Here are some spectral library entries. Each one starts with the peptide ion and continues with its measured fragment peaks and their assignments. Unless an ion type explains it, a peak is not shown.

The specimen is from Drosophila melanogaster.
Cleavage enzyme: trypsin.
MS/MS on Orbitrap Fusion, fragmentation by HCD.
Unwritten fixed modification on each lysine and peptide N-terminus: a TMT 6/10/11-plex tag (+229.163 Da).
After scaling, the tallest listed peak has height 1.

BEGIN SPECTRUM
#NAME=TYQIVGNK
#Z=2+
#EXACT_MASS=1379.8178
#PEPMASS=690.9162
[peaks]
mz 230.170 intens 1.000 <whole tag>;
mz 292.129 intens 0.059 <internal YQ>;
mz 303.223 intens 0.142 <a_1>;
mz 331.217 intens 0.334 <b_1>;
mz 376.275 intens 0.274 <y_1>;
mz 466.286 intens 0.087 <a_2>;
mz 473.292 intens 0.027 <y_2-17>;
mz 476.270 intens 0.035 <b_2-18>;
mz 490.318 intens 0.115 <y_2>;
mz 494.281 intens 0.222 <b_2>;
mz 547.340 intens 0.554 <y_3>;
mz 594.344 intens 0.140 <a_3>;
mz 622.339 intens 0.672 <b_3>;
mz 646.408 intens 0.494 <y_4>;
mz 681.912 intens 0.060 <precursor-18^2>;
mz 682.404 intens 0.113 <precursor-17^2>;
mz 707.428 intens 0.141 <a_4>;
mz 735.423 intens 0.431 <b_4>;
mz 759.492 intens 0.254 <y_5>;
mz 806.497 intens 0.034 <a_5>;
mz 834.492 intens 0.254 <b_5>;
mz 870.524 intens 0.057 <y_6-17>;
mz 887.551 intens 0.121 <y_6>;
mz 891.514 intens 0.082 <b_6>;
mz 1005.555 intens 0.068 <b_7>;
mz 1050.614 intens 0.164 <y_7>
END SPECTRUM
Assignment confidence: confident, 99%